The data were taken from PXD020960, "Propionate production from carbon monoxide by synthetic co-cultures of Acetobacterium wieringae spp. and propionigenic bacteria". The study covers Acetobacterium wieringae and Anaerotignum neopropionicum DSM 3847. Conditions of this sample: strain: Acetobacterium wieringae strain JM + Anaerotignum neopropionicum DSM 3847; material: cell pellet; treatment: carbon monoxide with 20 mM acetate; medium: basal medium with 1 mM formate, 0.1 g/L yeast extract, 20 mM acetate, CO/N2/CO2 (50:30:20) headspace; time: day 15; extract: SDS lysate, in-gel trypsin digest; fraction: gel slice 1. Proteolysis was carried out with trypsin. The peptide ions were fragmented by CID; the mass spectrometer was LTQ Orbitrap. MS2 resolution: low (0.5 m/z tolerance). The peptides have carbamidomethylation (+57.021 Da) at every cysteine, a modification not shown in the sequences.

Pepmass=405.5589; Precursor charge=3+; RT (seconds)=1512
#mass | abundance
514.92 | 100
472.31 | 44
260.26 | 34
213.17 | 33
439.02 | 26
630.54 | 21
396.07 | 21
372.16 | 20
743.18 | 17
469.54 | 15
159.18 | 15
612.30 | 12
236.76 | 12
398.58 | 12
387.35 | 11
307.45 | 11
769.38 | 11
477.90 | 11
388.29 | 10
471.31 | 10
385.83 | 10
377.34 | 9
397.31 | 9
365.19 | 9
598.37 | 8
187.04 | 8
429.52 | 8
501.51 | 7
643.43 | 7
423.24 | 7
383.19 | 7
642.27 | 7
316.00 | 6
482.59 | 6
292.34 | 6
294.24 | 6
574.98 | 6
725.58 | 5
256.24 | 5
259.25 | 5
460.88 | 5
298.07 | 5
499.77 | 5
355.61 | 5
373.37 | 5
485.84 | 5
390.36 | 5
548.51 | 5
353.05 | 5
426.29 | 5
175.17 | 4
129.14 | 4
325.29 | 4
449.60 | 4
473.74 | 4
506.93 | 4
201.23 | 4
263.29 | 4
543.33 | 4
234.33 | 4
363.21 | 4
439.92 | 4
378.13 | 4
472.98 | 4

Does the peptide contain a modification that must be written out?
No, none to report.

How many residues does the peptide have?
It has 11 residues.

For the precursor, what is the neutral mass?
1213.655 Da, the result of (m/z minus 1.00728) times 3.

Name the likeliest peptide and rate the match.
DASKVEIPDIK (confidence 99%)

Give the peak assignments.
159.18: a2
187.04: b2
236.76: y4²⁺
260.26: y2
372.16: b7²⁺
469.54: b9-H2O²⁺
471.31: y8²⁺
472.31: y4
514.92: y9²⁺
612.30: b6-H2O
630.54: b6